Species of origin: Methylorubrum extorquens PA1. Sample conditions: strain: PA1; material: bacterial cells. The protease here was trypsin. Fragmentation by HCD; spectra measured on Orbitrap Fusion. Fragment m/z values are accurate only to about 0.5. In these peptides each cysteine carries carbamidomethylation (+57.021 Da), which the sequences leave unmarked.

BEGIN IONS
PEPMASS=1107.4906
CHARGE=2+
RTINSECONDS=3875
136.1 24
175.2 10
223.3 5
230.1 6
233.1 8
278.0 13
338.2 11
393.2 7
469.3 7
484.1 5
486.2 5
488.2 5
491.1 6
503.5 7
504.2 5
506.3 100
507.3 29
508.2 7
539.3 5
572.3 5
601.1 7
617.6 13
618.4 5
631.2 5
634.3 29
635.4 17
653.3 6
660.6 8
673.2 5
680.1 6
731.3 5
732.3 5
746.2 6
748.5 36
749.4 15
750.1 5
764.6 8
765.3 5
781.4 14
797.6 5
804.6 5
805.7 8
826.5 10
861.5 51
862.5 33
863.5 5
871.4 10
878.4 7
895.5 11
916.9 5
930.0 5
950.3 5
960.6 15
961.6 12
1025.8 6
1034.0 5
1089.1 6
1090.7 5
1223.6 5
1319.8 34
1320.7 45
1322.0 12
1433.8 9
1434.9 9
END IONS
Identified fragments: {"175.2": "y1", "338.2": "y2", "506.3": "y4", "748.5": "y6", "861.5": "y7", "960.6": "y8", "1319.8": "y11", "660.6": "y11++", "1433.8": "y12", "278.0": "b2", "393.2": "b3", "781.4": "b7", "895.5": "b8", "1090.7": "y9-NH3", "634.3": "b6-H2O", "878.4": "b8-NH3", "507.3": "y4 isotope", "749.4": "y6 isotope", "862.5": "y7 isotope", "961.6": "y8 isotope", "1434.9": "y12 isotope"}
Proposed peptide: YNDDGSENPDFVLNQPAYR [almost certain]
PTMs: none
Chemical formula: C96H136N26O35
Precursor error: +0.2 ppm
Intensity explained: 58%
Bond coverage: 10 of 18
From protein: 3-isopropylmalate dehydratase small subunit (leuD, A9VZG4)
Measured neutral mass: 2212.967 Da
Order taken from the database: Y1-N2, D4-E7, P9-F11, N14-Q15, P16-A17